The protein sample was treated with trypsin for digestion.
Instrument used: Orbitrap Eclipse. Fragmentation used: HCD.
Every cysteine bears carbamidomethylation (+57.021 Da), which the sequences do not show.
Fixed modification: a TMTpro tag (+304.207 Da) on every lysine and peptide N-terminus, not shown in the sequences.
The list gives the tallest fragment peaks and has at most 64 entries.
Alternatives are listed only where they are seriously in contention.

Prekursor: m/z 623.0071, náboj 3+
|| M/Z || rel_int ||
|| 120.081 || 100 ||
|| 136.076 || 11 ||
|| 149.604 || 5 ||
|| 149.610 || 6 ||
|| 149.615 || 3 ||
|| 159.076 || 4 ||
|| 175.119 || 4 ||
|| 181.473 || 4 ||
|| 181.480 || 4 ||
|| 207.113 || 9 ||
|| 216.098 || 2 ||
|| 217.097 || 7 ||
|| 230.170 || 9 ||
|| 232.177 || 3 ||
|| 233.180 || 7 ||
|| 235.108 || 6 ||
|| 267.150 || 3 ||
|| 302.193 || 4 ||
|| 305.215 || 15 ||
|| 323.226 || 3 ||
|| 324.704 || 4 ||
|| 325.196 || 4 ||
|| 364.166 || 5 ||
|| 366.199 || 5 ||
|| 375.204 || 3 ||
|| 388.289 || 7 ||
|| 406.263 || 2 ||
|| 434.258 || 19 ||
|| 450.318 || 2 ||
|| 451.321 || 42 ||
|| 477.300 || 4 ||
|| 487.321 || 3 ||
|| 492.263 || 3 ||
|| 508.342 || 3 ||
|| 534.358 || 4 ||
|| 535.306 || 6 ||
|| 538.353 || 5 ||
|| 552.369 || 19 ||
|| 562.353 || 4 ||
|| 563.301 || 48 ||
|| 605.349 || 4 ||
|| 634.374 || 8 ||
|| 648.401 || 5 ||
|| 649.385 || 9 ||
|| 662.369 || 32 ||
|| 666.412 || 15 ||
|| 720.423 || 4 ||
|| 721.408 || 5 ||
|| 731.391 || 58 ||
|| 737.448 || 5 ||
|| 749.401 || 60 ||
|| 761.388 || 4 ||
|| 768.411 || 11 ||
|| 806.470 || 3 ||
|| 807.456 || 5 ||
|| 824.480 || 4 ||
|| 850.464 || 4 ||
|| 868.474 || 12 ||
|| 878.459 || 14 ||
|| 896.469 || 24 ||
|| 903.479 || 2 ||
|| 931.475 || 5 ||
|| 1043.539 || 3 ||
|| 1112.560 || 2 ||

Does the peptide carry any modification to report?
The answer is no.

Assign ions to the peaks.
120.081: imm. F
159.076: int SA
207.113: int SF-CO
216.098: int NT
217.097: int SF-H2O
235.108: int SF
305.215: tag ion
324.704: y3-H2O(2+)
325.196: y3-NH3(2+)
406.263: a1
434.258: b1
451.321: y1
534.358: y2-H2O
535.306: a2
552.369: y2
563.301: b2
634.374: a3
648.401: y3-H2O
649.385: y3-NH3
662.369: b3
666.412: y3
720.423: y4-NH3
721.408: a4
731.391: b4-H2O
737.448: y4
749.401: b4
806.470: y5-H2O
807.456: y5-NH3
824.480: y5
868.474: a5
878.459: b5-H2O
896.469: b5
1043.539: b6
1112.560: b7-H2O

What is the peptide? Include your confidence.
1. EEVSFFSANTK	0.99

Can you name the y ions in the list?
y1, y2, y3, y4 and y5.

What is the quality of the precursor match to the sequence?
theoretical_mz=623.0080; error=-1.4 ppm.

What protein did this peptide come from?
Inactive phospholipase C-like protein 2 (PLCL2, Q9UPR0, Homo sapiens), residues 735 to 745 (other genes whose proteins hold it: 1).